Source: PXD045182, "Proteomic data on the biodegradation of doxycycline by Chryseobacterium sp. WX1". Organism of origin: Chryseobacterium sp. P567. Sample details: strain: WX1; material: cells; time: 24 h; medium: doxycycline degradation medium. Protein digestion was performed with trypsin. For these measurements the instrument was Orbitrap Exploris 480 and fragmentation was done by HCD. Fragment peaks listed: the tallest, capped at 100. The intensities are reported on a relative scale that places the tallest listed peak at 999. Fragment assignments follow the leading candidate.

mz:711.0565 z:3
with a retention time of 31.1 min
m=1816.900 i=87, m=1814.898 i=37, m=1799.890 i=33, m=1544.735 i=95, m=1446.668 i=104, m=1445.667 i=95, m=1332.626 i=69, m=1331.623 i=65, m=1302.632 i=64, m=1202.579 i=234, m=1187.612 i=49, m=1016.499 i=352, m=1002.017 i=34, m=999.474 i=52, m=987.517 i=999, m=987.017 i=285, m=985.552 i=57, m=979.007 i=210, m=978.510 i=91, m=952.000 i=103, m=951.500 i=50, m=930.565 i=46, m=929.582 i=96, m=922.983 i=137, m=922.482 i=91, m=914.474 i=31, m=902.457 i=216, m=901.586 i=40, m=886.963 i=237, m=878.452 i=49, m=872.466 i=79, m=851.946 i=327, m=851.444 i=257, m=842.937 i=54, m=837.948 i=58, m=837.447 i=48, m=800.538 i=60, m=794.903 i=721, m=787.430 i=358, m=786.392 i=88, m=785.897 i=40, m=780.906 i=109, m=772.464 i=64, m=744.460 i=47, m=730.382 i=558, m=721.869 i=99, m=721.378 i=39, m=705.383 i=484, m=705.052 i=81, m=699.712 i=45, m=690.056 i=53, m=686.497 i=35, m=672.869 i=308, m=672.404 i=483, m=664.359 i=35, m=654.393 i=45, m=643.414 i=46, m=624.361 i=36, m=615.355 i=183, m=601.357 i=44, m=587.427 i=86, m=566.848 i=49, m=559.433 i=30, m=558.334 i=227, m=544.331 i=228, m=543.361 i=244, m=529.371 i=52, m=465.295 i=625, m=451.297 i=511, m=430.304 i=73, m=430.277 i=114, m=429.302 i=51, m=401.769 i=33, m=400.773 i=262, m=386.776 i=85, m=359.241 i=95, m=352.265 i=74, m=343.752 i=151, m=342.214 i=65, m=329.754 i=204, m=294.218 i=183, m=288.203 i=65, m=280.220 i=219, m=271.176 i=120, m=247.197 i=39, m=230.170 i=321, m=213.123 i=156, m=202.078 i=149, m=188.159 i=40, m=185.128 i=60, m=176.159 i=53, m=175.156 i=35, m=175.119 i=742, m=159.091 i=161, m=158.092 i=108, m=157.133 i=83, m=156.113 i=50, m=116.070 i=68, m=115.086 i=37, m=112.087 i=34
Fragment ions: y1 +R = 175.119, y2 +I = 288.203, y3 +A = 359.241, y4 +A = 430.277, y5 +L = 543.361, y6 +E = 672.404, y7 +D = 787.430, y8 +D = 902.457, y9 +N = 1016.499, y10 +W = 1202.579, y11 +E = 1331.623, y12 +N = 1445.667, y13 +V = 1544.735, b1 +[TMT6plex]-K[TMT6plex] = 587.427, b1^2+ = 294.218, b2 +V = 686.497, b2^2+ = 343.752, b3 +N = 800.538, b3^2+ = 400.773, b4 +E = 929.582, b4^2+ = 465.295, b5^2+ +W = 558.334, b6^2+ +N = 615.355, b7^2+ +D = 672.869, b8^2+ +D = 730.382, b9^2+ +E = 794.903, b10^2+ +L = 851.444, b11^2+ +A = 886.963, b12^2+ +A = 922.482, y1-17 = 158.092, y2-17 = 271.176, y3-17 = 342.214, y6-18 = 654.393, y9-17 = 999.474, b7-17^2+ = 664.359, b8-18^2+ = 721.378, b8-17^2+ = 721.869, b9-18^2+ = 785.897, b9-17^2+ = 786.392, b10-17^2+ = 842.937, b11-17^2+ = 878.452, a1 = 559.433, a4 = 901.586, precursor-18^3+ = 705.052, precursor-17^3+ = 705.383, int(LA-28) = 157.133, int(LA) = 185.128, imm R-17 = 112.087, imm W = 159.091, cleaved tag = 230.170, b10^2+ isotope = 851.946, b12^2+ isotope = 922.983, y11 isotope = 1332.626, y12 isotope = 1446.668
Peptide call: [TMT6plex]-K[TMT6plex]VNEWNDDELAAIR (0.99)
Chemical formula: C88[13C]8H153N23[15N]2O29; Calculated mass: 2130.1475 Da; Mass error: +0.1 ppm; Intensity explained: 67%; Bond coverage: 13 of 13; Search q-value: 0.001; Neutral mass: 2130.148 Da; Stretches of unproven order: none